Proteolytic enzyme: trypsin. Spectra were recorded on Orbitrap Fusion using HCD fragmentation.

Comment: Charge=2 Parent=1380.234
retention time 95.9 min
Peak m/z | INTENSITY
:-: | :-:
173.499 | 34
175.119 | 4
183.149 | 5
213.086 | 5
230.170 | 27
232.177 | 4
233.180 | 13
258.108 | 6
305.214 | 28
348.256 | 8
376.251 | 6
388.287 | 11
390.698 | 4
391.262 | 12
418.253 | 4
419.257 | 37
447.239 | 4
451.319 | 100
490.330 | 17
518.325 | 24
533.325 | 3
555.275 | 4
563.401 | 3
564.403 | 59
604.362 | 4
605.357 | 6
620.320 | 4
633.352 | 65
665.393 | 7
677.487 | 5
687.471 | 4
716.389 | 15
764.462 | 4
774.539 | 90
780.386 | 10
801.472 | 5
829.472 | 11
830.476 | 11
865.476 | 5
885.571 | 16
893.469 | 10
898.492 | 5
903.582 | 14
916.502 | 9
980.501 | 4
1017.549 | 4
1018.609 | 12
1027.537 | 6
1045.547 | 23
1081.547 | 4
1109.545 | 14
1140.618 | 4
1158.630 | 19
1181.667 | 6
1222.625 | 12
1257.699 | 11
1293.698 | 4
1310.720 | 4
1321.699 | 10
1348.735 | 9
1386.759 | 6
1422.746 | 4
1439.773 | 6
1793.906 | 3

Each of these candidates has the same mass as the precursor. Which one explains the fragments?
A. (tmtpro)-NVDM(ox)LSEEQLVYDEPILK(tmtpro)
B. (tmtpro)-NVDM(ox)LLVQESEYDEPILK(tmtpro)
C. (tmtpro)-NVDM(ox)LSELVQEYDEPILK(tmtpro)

The peptide is (tmtpro)-NVDM(ox)LSELVQEYDEPILK(tmtpro) (C).

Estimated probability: 99%
Fragment ions:
mz,ion
258.108,internal QE
305.214,whole tag
391.262,a1
419.257,b1
451.319,y1
490.330,a2
518.325,b2
564.403,y2
605.357,a3
633.352,b3
677.487,y3
716.389,b4-CH4SO
774.539,y4
780.386,b4
829.472,b5-CH4SO
830.476,b5-CH4SO isotope
865.476,a5
885.571,y5-H2O
893.469,b5
903.582,y5
916.502,b6-CH4SO
980.501,b6
1018.609,y6
1045.547,b7-CH4SO
1081.547,a7
1109.545,b7
1158.630,b8-CH4SO
1181.667,y7
1222.625,b8
1257.699,b9-CH4SO
1293.698,y8-NH3
1310.720,y8
1321.699,b9